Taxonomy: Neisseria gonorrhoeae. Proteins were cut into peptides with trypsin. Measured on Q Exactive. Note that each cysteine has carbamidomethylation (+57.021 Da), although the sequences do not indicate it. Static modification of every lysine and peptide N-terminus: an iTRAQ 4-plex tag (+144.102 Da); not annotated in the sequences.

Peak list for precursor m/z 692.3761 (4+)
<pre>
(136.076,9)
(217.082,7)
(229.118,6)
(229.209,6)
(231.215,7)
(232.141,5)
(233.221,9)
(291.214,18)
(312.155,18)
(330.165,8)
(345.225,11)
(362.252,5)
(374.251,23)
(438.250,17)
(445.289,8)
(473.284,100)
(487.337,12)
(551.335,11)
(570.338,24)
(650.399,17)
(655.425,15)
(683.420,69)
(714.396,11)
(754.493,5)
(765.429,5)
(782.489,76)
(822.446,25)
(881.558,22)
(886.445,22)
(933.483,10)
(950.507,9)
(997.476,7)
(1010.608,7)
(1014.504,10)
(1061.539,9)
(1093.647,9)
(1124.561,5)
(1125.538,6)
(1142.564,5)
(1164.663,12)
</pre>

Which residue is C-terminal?
Lysine, symbol K.

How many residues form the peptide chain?
The peptide has 22 residues.

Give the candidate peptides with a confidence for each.
1. SIQPLVVETAISEIQQGDYLM(+15.99)K	0.99

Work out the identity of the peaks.
291.21 → y1
438.25 → y2
551.34 → y3
714.40 → y4
886.45 → y6
1014.50 → y7
1142.56 → y8
232.14 → b1
345.23 → b2
473.28 → b3
570.34 → b4
683.42 → b5
782.49 → b6
881.56 → b7
1010.61 → b8
374.25 → y2-64
487.34 → y3-64
650.40 → y4-64
765.43 → y5-64
822.45 → y6-64
950.51 → y7-64
997.48 → y7-17
1124.56 → y8-18
1125.54 → y8-17
1164.66 → b10-18
445.29 → a3
655.43 → a5
754.49 → a6
217.08 → int. SE
229.12 → int. VE
312.16 → int. VET-18
330.17 → int. VET
136.08 → imm Y

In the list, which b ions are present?
b1, b2, b3, b4, b5, b6, b7 and b8.

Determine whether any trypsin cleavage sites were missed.
Zero missed sites.

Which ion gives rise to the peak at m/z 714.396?
The peak at m/z 714.396 belongs to y4, i.e. the last 4 residues (YLMK), charge 1+.

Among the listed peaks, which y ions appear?
y1, y2, y3, y4, y6, y7 and y8.